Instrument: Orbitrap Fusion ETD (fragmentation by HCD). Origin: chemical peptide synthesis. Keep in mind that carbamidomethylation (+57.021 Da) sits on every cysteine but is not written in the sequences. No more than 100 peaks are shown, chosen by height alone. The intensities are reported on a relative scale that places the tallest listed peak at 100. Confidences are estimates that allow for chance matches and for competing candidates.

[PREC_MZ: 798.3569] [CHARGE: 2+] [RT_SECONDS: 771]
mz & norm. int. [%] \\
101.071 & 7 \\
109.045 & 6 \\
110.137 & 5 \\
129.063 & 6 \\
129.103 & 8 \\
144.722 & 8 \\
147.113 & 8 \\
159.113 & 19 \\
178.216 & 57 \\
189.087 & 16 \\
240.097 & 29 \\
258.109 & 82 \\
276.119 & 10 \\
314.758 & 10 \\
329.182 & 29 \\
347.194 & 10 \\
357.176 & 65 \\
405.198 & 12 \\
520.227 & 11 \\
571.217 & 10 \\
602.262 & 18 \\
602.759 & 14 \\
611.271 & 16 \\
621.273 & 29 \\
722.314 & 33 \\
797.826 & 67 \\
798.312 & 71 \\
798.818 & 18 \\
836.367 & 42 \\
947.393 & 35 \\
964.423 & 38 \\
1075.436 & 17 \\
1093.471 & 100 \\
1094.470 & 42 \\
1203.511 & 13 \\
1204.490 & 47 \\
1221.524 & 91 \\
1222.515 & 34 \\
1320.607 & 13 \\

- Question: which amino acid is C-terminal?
  Lysine, symbol K.

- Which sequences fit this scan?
  #1 STSVQEQNTTDEEK - 0.99

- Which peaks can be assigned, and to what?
  147.113 [y(1)], 405.198 [y(3)], 520.227 [y(4)], 621.273 [y(5)], 722.314 [y(6)], 836.367 [y(7)], 964.423 [y(8)], 1093.471 [y(9)], 1221.524 [y(10)], 611.271 [y(10)++], 189.087 [b(2)], 276.119 [b(3)], 129.103 [y(1)-H2O], 947.393 [y(8)-NH3], 1203.511 [y(10)-H2O], 1204.490 [y(10)-NH3], 602.262 [y(10)-H2O++], 258.109 [b(3)-H2O], 357.176 [b(4)-H2O], 101.071 [imm Q], 602.759 [y(10)-H2O++ isotope], 1094.470 [y(9) isotope], 1222.515 [y(10) isotope]